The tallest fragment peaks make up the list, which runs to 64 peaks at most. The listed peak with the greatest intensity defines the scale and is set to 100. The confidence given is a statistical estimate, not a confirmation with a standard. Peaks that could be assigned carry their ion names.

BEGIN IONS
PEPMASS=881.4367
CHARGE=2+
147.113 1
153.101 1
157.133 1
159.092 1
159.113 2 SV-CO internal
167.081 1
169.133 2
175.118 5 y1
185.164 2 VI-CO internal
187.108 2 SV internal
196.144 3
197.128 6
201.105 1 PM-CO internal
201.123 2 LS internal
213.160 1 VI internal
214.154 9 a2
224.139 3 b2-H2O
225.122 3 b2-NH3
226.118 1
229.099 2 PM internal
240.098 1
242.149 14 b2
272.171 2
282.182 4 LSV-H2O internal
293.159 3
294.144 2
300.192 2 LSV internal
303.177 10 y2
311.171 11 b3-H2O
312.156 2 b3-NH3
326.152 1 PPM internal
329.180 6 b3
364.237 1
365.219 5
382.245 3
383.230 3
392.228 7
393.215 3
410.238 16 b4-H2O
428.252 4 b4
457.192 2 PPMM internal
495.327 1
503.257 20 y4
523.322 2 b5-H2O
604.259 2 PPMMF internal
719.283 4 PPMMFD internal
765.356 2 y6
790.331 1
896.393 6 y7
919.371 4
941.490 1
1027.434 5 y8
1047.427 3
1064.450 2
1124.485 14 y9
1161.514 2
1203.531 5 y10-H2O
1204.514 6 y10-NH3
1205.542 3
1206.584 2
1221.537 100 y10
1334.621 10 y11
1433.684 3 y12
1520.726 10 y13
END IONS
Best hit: QLSVIPPMMFDAEQR (firm)
Modified residues: none
Monoisotopic mass: 1760.8590 Da
Mass error: -0.1 ppm
Share of listed intensity explained: 81%
Protein match: Nuclear receptor corepressor 1 (NCOR1, O75376)
Protein positions: 399-413
Observed mass: 1760.859 Da

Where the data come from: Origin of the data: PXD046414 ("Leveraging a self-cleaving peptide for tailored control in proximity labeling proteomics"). The material is from Homo sapiens. The sample: material: cells; extract: streptavidin pull-down of biotinylated proteins. The proteins had been digested by trypsin. Analysis was carried out on Q Exactive HF. Peaks come from MaxQuant's processed lists, in which most multiply charged fragments are given as 1+.